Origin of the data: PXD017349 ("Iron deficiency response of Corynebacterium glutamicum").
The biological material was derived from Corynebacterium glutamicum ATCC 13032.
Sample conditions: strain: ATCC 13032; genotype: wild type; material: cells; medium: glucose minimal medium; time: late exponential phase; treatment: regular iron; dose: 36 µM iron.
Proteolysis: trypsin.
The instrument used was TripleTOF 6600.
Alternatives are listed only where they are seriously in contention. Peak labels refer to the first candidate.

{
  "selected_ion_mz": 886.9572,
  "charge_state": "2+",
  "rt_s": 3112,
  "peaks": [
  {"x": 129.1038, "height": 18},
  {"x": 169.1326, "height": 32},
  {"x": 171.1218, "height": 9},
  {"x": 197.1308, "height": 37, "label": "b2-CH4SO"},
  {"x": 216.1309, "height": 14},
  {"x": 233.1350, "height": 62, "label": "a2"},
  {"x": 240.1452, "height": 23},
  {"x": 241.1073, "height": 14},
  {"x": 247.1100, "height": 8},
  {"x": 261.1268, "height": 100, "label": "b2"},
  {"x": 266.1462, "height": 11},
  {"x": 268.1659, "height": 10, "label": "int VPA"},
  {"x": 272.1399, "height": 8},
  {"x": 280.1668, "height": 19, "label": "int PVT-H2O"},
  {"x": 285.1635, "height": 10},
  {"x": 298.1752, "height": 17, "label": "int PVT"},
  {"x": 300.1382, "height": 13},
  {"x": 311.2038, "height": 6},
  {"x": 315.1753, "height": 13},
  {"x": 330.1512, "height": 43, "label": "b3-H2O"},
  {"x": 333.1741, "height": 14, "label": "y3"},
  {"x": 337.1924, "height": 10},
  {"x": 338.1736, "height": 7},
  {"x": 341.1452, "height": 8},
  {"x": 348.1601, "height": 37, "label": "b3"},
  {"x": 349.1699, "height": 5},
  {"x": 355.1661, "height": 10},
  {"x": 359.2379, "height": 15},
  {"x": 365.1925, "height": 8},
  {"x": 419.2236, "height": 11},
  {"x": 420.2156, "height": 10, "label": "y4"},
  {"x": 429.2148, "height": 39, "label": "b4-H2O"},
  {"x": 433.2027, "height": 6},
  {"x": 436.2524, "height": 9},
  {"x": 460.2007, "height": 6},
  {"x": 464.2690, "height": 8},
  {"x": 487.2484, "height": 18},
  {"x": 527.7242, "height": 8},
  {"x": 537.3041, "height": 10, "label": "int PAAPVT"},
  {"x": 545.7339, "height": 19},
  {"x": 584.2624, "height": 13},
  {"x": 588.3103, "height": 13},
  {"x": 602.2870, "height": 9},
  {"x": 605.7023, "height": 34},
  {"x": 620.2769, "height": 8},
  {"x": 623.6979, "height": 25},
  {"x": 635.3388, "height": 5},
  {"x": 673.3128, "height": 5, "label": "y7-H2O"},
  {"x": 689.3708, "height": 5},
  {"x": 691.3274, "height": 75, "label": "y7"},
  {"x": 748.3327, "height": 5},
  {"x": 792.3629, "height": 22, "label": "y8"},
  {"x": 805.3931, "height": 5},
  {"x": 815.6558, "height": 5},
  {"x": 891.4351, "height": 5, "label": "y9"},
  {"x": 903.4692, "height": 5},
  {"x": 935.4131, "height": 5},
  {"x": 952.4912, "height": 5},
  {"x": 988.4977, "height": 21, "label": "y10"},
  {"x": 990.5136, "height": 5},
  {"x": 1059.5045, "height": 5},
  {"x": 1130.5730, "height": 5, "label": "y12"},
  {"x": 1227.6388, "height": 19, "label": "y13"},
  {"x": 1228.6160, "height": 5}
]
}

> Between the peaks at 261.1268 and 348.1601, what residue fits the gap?
A gap of 87.0333 fits serine (S), residue mass 87.0320.

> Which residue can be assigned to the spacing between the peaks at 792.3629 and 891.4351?
With a residue mass of 99.0684, valine (V) matches the gap of 99.0722.

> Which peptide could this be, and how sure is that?
1. M[Oxidation]LSVVPAAPVTPSSSKDA (0.99)

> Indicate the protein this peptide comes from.
Quinolinate synthase (nadA, Q8NRI0), residues 377 to 394.